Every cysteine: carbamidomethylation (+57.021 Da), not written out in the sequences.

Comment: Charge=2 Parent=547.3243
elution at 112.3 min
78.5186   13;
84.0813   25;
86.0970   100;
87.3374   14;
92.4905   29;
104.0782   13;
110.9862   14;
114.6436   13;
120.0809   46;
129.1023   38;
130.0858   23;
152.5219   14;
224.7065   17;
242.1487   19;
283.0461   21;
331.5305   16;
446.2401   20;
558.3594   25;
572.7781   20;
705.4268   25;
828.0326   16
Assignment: AAVFFGGLAIK
Confidence: 0.90
Mods: none
Formula: C54H84N12O12
Calculated monoisotopic mass: 1092.6332 Da
Matched intensity: 58%
Backbone bonds with an ion: 3 of 10
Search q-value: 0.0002
Taxon: Sparus aurata
Order not shown by the fragments: A1-V3, G6-K11
Explained peaks: 558.3594 is y6, 705.4268 is y7, 242.1487 is b3, 129.1023 is y1-H2O, 130.0858 is y1-NH3, 84.0813 is K-NH3 immonium, 86.0970 is L/I immonium, 120.0809 is F immonium

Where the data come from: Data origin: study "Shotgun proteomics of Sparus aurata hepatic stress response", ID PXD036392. Organism(s): Sparus aurata. Conditions of this sample: material: liver; trial: overcrowding; time: 54 days. Protease for the digest: trypsin. MS used: Q Exactive.